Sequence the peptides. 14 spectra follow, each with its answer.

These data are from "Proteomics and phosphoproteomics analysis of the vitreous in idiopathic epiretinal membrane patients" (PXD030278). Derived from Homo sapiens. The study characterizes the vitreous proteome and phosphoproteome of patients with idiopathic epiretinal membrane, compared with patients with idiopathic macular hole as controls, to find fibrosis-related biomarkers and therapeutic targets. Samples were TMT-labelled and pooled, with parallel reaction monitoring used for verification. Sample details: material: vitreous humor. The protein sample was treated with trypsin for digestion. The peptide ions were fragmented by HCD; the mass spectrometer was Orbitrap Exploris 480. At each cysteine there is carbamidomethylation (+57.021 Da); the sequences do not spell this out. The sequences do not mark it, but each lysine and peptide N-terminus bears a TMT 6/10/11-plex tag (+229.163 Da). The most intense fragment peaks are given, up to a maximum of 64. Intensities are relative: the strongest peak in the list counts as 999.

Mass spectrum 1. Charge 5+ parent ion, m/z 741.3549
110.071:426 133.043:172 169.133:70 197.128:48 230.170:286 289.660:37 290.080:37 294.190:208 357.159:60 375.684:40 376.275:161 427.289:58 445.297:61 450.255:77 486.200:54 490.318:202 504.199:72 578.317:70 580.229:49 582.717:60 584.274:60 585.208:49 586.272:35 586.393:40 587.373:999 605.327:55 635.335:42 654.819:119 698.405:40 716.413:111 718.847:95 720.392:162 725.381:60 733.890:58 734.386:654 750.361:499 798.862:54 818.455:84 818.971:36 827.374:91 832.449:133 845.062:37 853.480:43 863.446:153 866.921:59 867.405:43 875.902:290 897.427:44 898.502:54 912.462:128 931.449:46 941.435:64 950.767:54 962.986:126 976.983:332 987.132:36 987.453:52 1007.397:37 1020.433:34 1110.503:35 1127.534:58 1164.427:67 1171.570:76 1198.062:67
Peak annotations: [(376.275, "y1"), (490.318, "y2"), (587.373, "y3"), (294.190, "y3^2"), (716.413, "y4"), (853.480, "y5"), (1171.570, "y8"), (654.819, "y9^2"), (718.847, "y11^2"), (798.862, "y12^2"), (827.374, "y13^2"), (875.902, "y14^2"), (584.274, "y14^3"), (1020.433, "y16^2"), (450.255, "b2"), (578.317, "b3"), (635.335, "b4"), (750.361, "b5"), (863.446, "b6"), (1110.503, "b8"), (734.386, "b9^2"), (832.449, "b11^2"), (912.462, "b12^2"), (976.983, "b13^2"), (1198.062, "b18^2"), (897.427, "b21^3"), (950.767, "b22^3"), (698.405, "y4-H2O"), (725.381, "b9-H2O^2"), (169.133, "int PV-CO"), (197.128, "int PV"), (290.080, "int CE"), (357.159, "int PVC"), (427.289, "int SK-H2O"), (445.297, "int SK"), (486.200, "int PVCE"), (580.229, "int PGCGAH"), (605.327, "int CSK"), (110.071, "Imm-H"), (133.043, "Imm-C(cam)"), (230.170, "cleaved tag")]
First choice: GYQGDLCSKPVCEPGCGAHGTCHEPNK
Chance of being right: 0.99
Mods: only the fixed ones; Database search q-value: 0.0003

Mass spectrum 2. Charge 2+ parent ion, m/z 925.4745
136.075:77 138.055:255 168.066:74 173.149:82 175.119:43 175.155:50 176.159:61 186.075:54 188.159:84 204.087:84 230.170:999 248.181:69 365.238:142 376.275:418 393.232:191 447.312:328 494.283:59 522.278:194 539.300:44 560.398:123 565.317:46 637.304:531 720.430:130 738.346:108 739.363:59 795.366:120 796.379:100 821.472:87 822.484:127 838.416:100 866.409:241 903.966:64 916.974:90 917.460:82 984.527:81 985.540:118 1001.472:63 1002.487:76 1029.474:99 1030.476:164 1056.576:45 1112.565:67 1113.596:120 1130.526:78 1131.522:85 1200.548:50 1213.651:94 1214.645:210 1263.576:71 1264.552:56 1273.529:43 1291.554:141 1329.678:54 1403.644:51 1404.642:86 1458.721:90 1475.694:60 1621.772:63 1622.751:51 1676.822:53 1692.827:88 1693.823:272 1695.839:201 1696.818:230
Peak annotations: [(376.275, "y1"), (447.312, "y2"), (560.398, "y3"), (720.430, "y4"), (821.472, "y5"), (984.527, "y6"), (1213.651, "y9"), (393.232, "b1"), (522.278, "b2"), (637.304, "b3"), (738.346, "b4"), (795.366, "b5"), (866.409, "b6"), (1029.474, "b7"), (1130.526, "b8"), (1403.644, "b10"), (365.238, "a1"), (494.283, "a2"), (838.416, "a6"), (1001.472, "a7"), (916.974, "p-NH3^2"), (136.075, "Imm-Y"), (230.170, "cleaved tag"), (1131.522, "b8 M+1"), (1404.642, "b10 M+1")]
First choice: YEDTGAYTCIAK
Chance of being right: 0.99
Mods: only the fixed ones; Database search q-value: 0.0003

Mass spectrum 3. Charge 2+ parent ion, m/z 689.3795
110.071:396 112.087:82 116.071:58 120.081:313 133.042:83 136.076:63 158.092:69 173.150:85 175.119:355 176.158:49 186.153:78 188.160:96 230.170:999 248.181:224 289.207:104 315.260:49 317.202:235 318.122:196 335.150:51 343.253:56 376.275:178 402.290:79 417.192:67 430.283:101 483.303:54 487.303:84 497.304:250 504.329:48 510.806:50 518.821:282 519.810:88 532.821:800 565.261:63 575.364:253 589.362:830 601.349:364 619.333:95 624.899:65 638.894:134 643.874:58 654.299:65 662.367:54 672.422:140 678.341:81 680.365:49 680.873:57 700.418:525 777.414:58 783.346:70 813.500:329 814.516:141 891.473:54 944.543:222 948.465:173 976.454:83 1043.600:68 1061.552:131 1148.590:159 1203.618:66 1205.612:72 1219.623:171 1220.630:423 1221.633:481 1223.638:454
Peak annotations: [(175.119, "y1"), (335.150, "y2"), (565.261, "y4"), (678.341, "y5"), (777.414, "y6"), (948.465, "y8"), (1061.552, "y9"), (317.202, "b1"), (430.283, "b2"), (487.303, "b3"), (601.349, "b4"), (700.418, "b5"), (813.500, "b6"), (944.543, "b7"), (1043.600, "b8"), (158.092, "y1-NH3"), (318.122, "y2-NH3"), (417.192, "y3-NH3"), (289.207, "a1"), (402.290, "a2"), (672.422, "a5"), (680.365, "p-H2O^2"), (680.873, "p-NH3^2"), (112.087, "Imm-R-NH3"), (133.042, "Imm-C(cam)"), (230.170, "cleaved tag")]
First choice: SLGNVIMVCR
Chance of being right: 0.99
Mods: only the fixed ones; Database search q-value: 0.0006

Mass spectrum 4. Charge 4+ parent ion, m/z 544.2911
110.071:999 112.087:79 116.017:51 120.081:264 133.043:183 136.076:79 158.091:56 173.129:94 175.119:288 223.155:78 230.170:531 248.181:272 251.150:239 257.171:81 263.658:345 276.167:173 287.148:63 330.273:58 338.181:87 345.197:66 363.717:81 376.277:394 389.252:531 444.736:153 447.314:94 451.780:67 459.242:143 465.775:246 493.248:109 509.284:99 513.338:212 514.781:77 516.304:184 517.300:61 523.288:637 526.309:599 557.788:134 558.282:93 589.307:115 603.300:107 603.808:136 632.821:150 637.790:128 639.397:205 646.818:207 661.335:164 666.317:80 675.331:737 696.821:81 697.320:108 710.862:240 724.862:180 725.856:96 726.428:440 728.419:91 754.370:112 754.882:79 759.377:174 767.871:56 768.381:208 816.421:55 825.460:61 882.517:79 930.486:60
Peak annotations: [(175.119, "y1"), (276.167, "y2"), (389.252, "y3"), (526.309, "y4"), (263.658, "y4^2"), (639.397, "y5"), (726.428, "y6"), (363.717, "y6^2"), (882.517, "y8"), (345.197, "b1"), (459.242, "b2"), (465.775, "b4^2"), (523.288, "b5^2"), (603.300, "b6^2"), (646.818, "b7^2"), (675.331, "b8^2"), (724.862, "b9^2"), (768.381, "b10^2"), (158.091, "y1-NH3"), (509.284, "y4-NH3"), (514.781, "b5-NH3^2"), (666.317, "b8-H2O^2"), (759.377, "b10-H2O^2"), (223.155, "int LH-CO"), (251.150, "int LH"), (338.181, "int SLH"), (110.071, "Imm-H"), (112.087, "Imm-R-NH3"), (133.043, "Imm-C(cam)"), (230.170, "cleaved tag")]
First choice: DNNKDCSGVSLHLTR
Chance of being right: 0.99
Mods: only the fixed ones; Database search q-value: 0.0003

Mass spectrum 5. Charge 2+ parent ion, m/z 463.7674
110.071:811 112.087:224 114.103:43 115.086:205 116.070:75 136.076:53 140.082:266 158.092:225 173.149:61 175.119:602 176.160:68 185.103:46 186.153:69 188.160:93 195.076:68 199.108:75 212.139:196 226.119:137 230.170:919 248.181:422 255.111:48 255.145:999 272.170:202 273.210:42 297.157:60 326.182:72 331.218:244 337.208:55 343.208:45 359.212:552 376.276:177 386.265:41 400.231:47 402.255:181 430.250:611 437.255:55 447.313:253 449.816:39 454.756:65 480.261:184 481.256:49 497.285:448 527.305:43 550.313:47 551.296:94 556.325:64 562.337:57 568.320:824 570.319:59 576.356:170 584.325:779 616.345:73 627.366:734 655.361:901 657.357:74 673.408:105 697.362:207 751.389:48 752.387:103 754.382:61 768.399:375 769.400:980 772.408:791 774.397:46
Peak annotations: [(175.119, "y1"), (272.170, "y2"), (343.208, "y3"), (400.231, "y4"), (497.285, "y5"), (568.320, "y6"), (359.212, "b1"), (430.250, "b2"), (527.305, "b3"), (584.325, "b4"), (655.361, "b5"), (158.092, "y1-NH3"), (255.145, "y2-NH3"), (326.182, "y3-NH3"), (480.261, "y5-NH3"), (551.296, "y6-NH3"), (331.218, "a1"), (402.255, "a2"), (556.325, "a4"), (627.366, "a5"), (454.756, "p-H2O^2"), (226.119, "int APG"), (297.157, "int APGA"), (112.087, "Imm-R-NH3"), (230.170, "cleaved tag")]
First choice: EAPGAPR
Chance of being right: 0.99
Mods: only the fixed ones; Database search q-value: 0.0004

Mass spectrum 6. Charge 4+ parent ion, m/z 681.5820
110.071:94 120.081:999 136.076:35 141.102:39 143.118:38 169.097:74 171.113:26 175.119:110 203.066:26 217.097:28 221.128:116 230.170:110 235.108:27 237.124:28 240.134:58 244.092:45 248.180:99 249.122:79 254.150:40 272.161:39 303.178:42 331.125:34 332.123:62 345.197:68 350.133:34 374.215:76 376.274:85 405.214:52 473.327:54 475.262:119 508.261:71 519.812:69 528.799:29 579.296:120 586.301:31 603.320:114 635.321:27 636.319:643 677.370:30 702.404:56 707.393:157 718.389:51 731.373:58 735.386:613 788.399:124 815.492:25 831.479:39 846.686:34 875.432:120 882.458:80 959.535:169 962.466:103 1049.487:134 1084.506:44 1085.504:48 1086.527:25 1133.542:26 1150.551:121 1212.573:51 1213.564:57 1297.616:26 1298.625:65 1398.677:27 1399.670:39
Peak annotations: [(175.119, "y1"), (303.178, "y2"), (374.215, "y3"), (475.262, "y4"), (603.320, "y5"), (731.373, "y6"), (788.399, "y7"), (875.432, "y8"), (962.466, "y9"), (1049.487, "y10"), (1150.551, "y11"), (1297.616, "y12"), (1398.677, "y13"), (345.197, "b1"), (508.261, "b2"), (579.296, "b3"), (636.319, "b4"), (735.386, "b5"), (882.458, "b6"), (1084.506, "b8"), (1212.573, "b10"), (586.301, "y5-NH3"), (707.393, "a5"), (143.118, "int GL-CO"), (171.113, "int GL"), (203.066, "int SD"), (221.128, "int TF-CO"), (235.108, "int YA"), (244.092, "int DAG"), (249.122, "int TF"), (254.150, "int GLT-H2O"), (272.161, "int GLT"), (331.125, "int SDAG"), (332.123, "int FSD-H2O"), (350.133, "int FSD"), (120.081, "Imm-F"), (136.076, "Imm-Y"), (230.170, "cleaved tag"), (1085.504, "b8 M+1"), (1399.670, "y13 M+1")]
First choice: DYAGVFSDAGLTFTSSSGQQTAQR
Chance of being right: 0.99
Mods: only the fixed ones; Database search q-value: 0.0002

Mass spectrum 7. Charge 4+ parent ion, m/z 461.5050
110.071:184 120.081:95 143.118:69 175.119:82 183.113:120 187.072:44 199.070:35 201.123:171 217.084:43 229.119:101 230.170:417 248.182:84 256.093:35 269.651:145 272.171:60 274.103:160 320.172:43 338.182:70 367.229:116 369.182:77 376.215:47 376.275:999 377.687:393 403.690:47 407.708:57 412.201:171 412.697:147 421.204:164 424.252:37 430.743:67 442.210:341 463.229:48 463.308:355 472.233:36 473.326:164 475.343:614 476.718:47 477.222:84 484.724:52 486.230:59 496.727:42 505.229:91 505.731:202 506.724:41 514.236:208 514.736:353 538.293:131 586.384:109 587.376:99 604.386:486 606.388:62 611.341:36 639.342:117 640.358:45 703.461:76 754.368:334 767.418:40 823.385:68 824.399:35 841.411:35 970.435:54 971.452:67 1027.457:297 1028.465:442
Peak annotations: [(376.275, "y1"), (475.343, "y2"), (604.386, "y3"), (703.461, "y4"), (367.229, "b1"), (424.252, "b2"), (538.293, "b3"), (269.651, "b3^2"), (639.342, "b4"), (320.172, "b4^2"), (754.368, "b5"), (377.687, "b5^2"), (421.204, "b6^2"), (970.435, "b7"), (1027.457, "b8"), (514.236, "b8^2"), (586.384, "y3-H2O"), (823.385, "b6-H2O"), (412.201, "b6-H2O^2"), (476.718, "b7-H2O^2"), (505.229, "b8-H2O^2"), (187.072, "int EG"), (201.123, "int VE-CO"), (229.119, "int VE"), (256.093, "int SEG-H2O"), (274.103, "int SEG"), (110.071, "Imm-H"), (230.170, "cleaved tag")]
First choice: HGNTDSEGIVEVK
Chance of being right: 0.99
Mods: only the fixed ones; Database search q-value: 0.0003

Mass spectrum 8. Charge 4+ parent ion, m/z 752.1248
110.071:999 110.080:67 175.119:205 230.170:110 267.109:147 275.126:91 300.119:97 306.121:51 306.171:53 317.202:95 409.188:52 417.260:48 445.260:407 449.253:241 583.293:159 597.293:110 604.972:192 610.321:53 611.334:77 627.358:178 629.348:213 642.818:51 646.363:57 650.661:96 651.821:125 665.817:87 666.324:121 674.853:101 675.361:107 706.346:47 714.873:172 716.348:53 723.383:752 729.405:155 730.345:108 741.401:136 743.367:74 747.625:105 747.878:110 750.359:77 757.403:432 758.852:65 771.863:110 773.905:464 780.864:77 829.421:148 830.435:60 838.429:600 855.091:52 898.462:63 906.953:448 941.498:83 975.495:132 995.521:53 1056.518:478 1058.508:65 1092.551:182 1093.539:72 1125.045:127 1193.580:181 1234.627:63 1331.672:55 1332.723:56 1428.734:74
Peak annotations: [(175.119, "y1"), (627.358, "y5"), (741.401, "y6"), (449.253, "y7^2"), (674.853, "y12^2"), (723.383, "y13^2"), (773.905, "y14^2"), (838.429, "y15^2"), (906.953, "y16^2"), (604.972, "y16^3"), (975.495, "y17^2"), (650.661, "y17^3"), (1125.045, "y20^2"), (750.359, "y20^3"), (317.202, "b1"), (445.260, "b2"), (629.348, "b4"), (757.403, "b5"), (941.498, "b7"), (1056.518, "b8"), (1193.580, "b9"), (597.293, "b9^2"), (665.817, "b10^2"), (730.345, "b11^2"), (780.864, "b12^2"), (610.321, "y5-NH3"), (1092.551, "y9-NH3"), (1234.627, "y11-NH3"), (1331.672, "y12-NH3"), (1428.734, "y13-NH3"), (714.873, "y13-NH3^2"), (829.421, "y15-H2O^2"), (611.334, "b4-H2O"), (771.863, "b12-H2O^2"), (417.260, "a2"), (729.405, "a5"), (747.625, "p-H2O^4"), (747.878, "p-NH3^4"), (267.109, "int HE"), (275.126, "int HH"), (300.119, "int PSD"), (110.071, "Imm-H"), (230.170, "cleaved tag"), (666.324, "b10^2 M+1"), (675.361, "y12^2 M+1")]
First choice: SQPSQPSDHHETPPAAPDRNPQNIR
Chance of being right: 0.99
Mods: only the fixed ones; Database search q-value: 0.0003

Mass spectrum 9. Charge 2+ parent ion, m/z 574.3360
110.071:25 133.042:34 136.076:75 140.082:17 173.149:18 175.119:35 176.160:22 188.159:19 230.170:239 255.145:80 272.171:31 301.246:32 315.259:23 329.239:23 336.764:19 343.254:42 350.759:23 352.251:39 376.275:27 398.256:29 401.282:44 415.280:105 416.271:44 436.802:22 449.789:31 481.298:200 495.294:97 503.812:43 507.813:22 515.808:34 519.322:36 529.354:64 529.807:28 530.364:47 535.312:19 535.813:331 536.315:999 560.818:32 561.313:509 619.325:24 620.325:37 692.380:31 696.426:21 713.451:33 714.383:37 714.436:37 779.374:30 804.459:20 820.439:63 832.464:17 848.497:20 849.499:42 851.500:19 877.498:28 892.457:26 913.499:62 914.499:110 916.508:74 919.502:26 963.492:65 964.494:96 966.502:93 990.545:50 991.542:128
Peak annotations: [(175.119, "y1"), (272.171, "y2"), (619.325, "y5"), (329.239, "b1"), (416.271, "b2"), (529.354, "b3"), (713.451, "b5"), (255.145, "y2-NH3"), (714.383, "y6-H2O"), (398.256, "b2-H2O"), (301.246, "a1"), (136.076, "Imm-Y"), (230.170, "cleaved tag")]
First choice: VSLPSYPR
Chance of being right: 0.90
Mods: only the fixed ones; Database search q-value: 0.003

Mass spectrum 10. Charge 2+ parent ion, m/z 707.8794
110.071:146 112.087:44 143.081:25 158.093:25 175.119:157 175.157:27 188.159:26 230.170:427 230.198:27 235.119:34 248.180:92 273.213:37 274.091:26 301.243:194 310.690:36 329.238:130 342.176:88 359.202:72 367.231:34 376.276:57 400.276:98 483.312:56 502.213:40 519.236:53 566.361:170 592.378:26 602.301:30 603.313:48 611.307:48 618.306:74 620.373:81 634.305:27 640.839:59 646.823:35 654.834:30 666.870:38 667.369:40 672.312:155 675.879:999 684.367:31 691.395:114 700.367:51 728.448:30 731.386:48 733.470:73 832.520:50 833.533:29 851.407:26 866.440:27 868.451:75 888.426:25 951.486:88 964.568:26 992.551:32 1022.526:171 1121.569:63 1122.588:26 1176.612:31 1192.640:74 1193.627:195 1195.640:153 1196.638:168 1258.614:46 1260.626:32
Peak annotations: [(175.119, "y1"), (359.202, "y3"), (519.236, "y4"), (618.306, "y5"), (731.386, "y6"), (868.451, "y7"), (329.238, "b1"), (400.276, "b2"), (684.367, "b4"), (158.093, "y1-NH3"), (342.176, "y3-NH3"), (502.213, "y4-NH3"), (851.407, "y7-NH3"), (951.486, "y8-CH4SO"), (1022.526, "y9-CH4SO"), (483.312, "b3-CH4SO"), (620.373, "b4-CH4SO"), (832.520, "b6-CH4SO"), (992.551, "b7-CH4SO"), (301.243, "a1"), (675.879, "p-CH4SO^2"), (110.071, "Imm-H"), (112.087, "Imm-R-NH3"), (230.170, "cleaved tag")]
First choice: VAM(ox)HLVCPSR
Chance of being right: 0.99
Mods: oxidation on M3; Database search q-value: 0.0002

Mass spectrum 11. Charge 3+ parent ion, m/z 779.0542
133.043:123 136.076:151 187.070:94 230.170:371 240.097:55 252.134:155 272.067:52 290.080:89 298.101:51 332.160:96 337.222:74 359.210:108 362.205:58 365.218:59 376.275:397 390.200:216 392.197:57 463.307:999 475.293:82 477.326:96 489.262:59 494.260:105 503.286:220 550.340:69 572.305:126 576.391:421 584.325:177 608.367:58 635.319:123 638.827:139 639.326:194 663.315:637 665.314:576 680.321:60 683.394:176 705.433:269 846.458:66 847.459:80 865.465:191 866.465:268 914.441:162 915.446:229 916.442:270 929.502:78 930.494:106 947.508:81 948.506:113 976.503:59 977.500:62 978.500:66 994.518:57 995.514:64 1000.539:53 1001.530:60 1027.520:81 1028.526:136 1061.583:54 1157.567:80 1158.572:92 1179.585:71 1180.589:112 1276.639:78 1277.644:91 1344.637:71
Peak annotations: [(376.275, "y1"), (463.307, "y2"), (576.391, "y3"), (705.433, "y4"), (865.465, "y5"), (1179.585, "y8"), (390.200, "b1"), (503.286, "b2"), (663.315, "b3"), (914.441, "b6"), (1027.520, "b7"), (847.459, "y5-H2O"), (976.503, "y6-NH3"), (362.205, "a1"), (475.293, "a2"), (635.319, "a3"), (187.070, "int EG"), (252.134, "int PPG"), (272.067, "int CE-H2O"), (290.080, "int CE"), (365.218, "int PPGL"), (494.260, "int PPGLE"), (133.043, "Imm-C(cam)"), (230.170, "cleaved tag"), (977.500, "y6-NH3 M+1"), (978.500, "y6-NH3 M+2")]
First choice: CICPPGLEGEQCEISK
Chance of being right: 0.99
Mods: only the fixed ones; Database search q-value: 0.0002

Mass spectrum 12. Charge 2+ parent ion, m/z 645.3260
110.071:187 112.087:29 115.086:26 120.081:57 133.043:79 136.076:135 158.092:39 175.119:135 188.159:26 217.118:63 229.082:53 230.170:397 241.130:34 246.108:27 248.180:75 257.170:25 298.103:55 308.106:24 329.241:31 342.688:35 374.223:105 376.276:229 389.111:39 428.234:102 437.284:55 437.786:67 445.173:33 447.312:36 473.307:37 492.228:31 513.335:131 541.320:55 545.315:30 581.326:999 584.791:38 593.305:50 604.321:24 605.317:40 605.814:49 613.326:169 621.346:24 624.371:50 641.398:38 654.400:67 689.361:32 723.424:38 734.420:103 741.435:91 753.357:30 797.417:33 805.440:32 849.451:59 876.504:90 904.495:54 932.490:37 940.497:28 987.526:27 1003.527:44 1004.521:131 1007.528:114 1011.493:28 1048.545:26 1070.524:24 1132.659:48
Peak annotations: [(175.119, "y1"), (492.228, "b2"), (605.317, "b3"), (805.440, "b5"), (158.092, "y1-NH3"), (734.420, "y6-CH4SO"), (849.451, "y7-CH4SO"), (428.234, "b2-CH4SO"), (541.320, "b3-CH4SO"), (654.400, "b4-CH4SO"), (741.435, "b5-CH4SO"), (904.495, "b6-CH4SO"), (613.326, "p-CH4SO^2"), (112.087, "Imm-R-NH3"), (136.076, "Imm-Y"), (230.170, "cleaved tag")]
First choice: M(ox)DILSYM(ox)R
Chance of being right: 0.90
Mods: oxidation on M1 and oxidation on M7; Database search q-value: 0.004

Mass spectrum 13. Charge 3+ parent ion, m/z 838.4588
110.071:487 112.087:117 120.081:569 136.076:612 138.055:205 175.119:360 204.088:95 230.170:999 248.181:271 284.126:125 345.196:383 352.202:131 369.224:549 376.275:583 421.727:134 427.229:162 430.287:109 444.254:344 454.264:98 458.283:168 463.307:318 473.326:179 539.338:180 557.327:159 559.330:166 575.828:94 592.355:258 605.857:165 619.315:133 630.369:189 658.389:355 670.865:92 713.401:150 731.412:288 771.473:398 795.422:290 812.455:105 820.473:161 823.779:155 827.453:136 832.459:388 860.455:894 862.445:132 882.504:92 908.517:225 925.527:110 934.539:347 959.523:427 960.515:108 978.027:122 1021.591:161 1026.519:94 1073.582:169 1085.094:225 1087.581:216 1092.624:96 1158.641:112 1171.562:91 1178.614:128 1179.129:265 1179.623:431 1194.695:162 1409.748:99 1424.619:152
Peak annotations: [(175.119, "y1"), (369.224, "y3"), (812.455, "y6"), (925.527, "y7"), (605.857, "y10^2"), (827.453, "y14^2"), (978.027, "y17^2"), (1085.094, "y19^2"), (345.196, "b1"), (458.283, "b2"), (559.330, "b3"), (630.369, "b4"), (731.412, "b5"), (860.455, "b6"), (959.523, "b7"), (1087.581, "b8"), (352.202, "y3-NH3"), (795.422, "y6-NH3"), (908.517, "y7-NH3"), (454.264, "y7-H2O^2"), (1021.591, "y8-NH3"), (1092.624, "y9-NH3"), (1409.748, "y12-NH3"), (713.401, "b5-H2O"), (430.287, "a2"), (832.459, "p-H2O^3"), (112.087, "Imm-R-NH3"), (230.170, "cleaved tag")]
First choice: DLTATEVQSETALLTWRPPR
Chance of being right: 0.99
Mods: only the fixed ones; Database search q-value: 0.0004

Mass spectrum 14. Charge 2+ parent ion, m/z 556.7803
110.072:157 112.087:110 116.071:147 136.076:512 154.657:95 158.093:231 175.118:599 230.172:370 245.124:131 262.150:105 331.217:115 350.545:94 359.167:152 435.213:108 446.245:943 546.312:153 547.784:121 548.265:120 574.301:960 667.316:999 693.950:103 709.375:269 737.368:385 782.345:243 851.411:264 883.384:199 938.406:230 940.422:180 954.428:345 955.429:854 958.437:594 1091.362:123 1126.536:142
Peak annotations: [(175.118, "y1"), (262.150, "y2"), (667.316, "y5"), (782.345, "y6"), (331.217, "b1"), (446.245, "b2"), (574.301, "b3"), (737.368, "b4"), (851.411, "b5"), (158.093, "y1-NH3"), (245.124, "y2-NH3"), (359.167, "y3-NH3"), (546.312, "a3"), (709.375, "a4"), (547.784, "p-H2O^2"), (548.265, "p-NH3^2"), (112.087, "Imm-R-NH3"), (136.076, "Imm-Y"), (230.172, "cleaved tag")]
First choice: TDQYNSR
Chance of being right: 0.99
Mods: only the fixed ones; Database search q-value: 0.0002